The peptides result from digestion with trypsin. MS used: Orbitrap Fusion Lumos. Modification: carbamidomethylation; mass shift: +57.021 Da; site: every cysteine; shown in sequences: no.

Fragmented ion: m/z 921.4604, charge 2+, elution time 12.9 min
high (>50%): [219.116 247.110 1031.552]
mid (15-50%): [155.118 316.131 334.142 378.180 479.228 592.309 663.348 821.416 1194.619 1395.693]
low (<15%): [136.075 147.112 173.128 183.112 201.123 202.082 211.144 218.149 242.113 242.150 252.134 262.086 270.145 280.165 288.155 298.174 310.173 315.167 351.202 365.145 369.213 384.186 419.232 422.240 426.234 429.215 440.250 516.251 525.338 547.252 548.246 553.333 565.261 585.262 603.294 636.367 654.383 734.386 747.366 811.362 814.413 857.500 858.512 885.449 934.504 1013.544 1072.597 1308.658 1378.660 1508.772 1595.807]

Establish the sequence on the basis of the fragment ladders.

A precursor at m/z 921.4604 with charge 2+ means a neutral mass of 1840.906 Da.

The y ladder begins at 19.018 (water plus a proton) and is read from the C-terminus:
y1 147.112: +128.094 = K
y2 218.149: +71.037 = A
y3 378.180: +160.031 = C(+57.02)
y4 479.228: +101.048 = T
y5 592.309: +113.081 = L/I
y6 663.348: +71.039 = A
y7 734.386: +71.038 = A
y8 821.416: +87.030 = S
y9 934.504: +113.088 = L/I
y10 1031.552: +97.048 = P
y11 1194.619: +163.067 = Y
y12 1308.658: +114.039 = N
y13 1395.693: +87.035 = S
y14 1508.772: +113.079 = L/I
y15 1595.807: +87.035 = S
Delta mass, final y ion to intact peptide (MH+): 246.11 = a gap, perhaps M(+15.99) + V

b ions: N-terminus first, starting mass one proton (1.007):
b2 247.110: +246.103 = a gap, perhaps M(+15.99) + V
b3 334.142: +87.032 = S
b? 811.362: +477.220 = a stretch of undetermined residues

Together the steps give {246.103}SLSNYPLSAALTCAK, with each open stretch written as its mass. Mass does not tell L from I, so L stands for either.

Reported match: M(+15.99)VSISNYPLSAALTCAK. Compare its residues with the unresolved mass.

M(+15.99)V weighs 246.104, for the gap of 246.103.
The peptide's calculated mass is 1840.906 Da.

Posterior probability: 0.99
Ion assignments:
147.112 y1
218.149 y2
378.180 y3
479.228 y4
592.309 y5
663.348 y6
734.386 y7
821.416 y8
934.504 y9
1031.552 y10
1194.619 y11
1308.658 y12
1395.693 y13
1508.772 y14
1595.807 y15
247.110 b2
334.142 b3
811.362 b7
201.123 y2-NH3
1013.544 y10-H2O
1378.660 y13-NH3
183.112 b2-CH4SO
270.145 b3-CH4SO
316.131 b3-H2O
429.215 b4-H2O
516.251 b5-H2O
747.366 b7-CH4SO
219.116 a2
202.082 int SN
211.144 int PL
262.086 int TC
280.165 int PLS-H2O
288.155 int SIS
298.174 int PLS
315.167 int ISN
365.145 int SNY
369.213 int PLSA
440.250 int PLSAA
553.333 int PLSAAL
136.075 Y immonium